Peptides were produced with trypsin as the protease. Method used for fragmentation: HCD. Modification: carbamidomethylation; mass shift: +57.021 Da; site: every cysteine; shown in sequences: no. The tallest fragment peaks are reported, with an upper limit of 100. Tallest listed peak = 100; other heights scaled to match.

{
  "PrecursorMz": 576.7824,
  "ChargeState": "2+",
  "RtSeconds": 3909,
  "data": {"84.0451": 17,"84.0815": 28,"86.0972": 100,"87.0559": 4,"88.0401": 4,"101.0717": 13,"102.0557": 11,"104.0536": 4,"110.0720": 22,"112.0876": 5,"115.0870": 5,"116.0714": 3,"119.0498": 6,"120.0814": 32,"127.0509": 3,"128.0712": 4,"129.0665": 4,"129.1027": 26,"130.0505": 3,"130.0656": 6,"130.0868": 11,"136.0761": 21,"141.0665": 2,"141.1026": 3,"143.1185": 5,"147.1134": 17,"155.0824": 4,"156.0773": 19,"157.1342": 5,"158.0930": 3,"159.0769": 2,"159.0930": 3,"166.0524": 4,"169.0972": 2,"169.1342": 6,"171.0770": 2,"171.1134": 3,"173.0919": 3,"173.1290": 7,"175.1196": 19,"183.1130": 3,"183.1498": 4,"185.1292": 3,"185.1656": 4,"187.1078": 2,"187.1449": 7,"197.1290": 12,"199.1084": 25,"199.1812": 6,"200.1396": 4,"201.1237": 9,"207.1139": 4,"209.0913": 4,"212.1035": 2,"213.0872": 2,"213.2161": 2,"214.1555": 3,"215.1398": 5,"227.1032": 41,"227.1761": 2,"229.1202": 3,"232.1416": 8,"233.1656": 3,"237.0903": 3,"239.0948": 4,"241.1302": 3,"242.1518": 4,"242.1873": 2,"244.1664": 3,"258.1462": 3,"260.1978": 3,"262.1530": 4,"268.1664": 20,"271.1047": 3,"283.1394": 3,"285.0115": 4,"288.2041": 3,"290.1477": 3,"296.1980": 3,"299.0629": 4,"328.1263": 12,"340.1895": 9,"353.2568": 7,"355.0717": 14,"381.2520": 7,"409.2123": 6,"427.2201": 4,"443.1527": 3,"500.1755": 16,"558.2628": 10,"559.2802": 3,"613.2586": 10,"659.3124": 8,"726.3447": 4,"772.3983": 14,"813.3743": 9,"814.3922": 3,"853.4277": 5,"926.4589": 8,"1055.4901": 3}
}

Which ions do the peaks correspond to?
156.0773 (y1 +H) | 271.1047 (y2 +D) | 328.1263 (y3 +G) | 443.1527 (y4 +D) | 500.1755 (y5 +G) | 613.2586 (y6 +L) | 726.3447 (y7 +L) | 813.3743 (y8 +S) | 926.4589 (y9 +L) | 227.1032 (b2 +PE) | 340.1895 (b3 +L) | 427.2201 (b4 +S) | 209.0913 (b2-H2O) | 409.2123 (b4-H2O) | 199.1084 (a2) | 84.0451 (imm E-H2O) | 86.0972 (imm L/I) | 88.0401 (imm D) | 102.0557 (imm E) | 110.0720 (imm H)

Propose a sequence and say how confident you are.
PELSLLGDGDH
Confidence in the match: 0.99
Other possibilities: none in contention

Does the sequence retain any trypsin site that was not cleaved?
It has none.

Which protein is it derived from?
Isoamyl acetate-hydrolyzing esterase 1 homolog (IAH1, Q2TAA2), residues 238 to 248.

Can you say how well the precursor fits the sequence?
By calculation the m/z is 576.7802, which means an error of +3.8 ppm.

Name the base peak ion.
The ion observed at m/z 86.0972 is imm L/I. It represents the immonium ion of leucine or isoleucine.